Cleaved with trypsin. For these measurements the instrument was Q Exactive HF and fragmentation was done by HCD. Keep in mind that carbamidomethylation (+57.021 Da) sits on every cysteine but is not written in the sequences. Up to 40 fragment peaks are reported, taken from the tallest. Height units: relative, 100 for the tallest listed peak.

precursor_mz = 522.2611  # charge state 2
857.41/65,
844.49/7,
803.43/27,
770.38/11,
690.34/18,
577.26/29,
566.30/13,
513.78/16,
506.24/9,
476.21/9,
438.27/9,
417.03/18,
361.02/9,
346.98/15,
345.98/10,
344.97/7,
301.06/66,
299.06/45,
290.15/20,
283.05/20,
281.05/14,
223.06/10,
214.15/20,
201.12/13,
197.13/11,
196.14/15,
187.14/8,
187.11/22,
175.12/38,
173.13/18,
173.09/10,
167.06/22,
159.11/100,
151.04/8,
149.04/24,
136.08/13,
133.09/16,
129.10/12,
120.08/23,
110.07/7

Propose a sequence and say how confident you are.
SVSGFEVYR
Match probability: 99%

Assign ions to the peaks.
  175.12 y1
  566.30 y4
  770.38 y6
  857.41 y7
  187.11 b2
  159.11 a2
  120.08 immonium F
  136.08 immonium Y
Apparently also in the isolation window: QLLLTADDR (2+), giving y2 290.15, y4 476.21, y5 577.26, y6 690.34, y7 803.43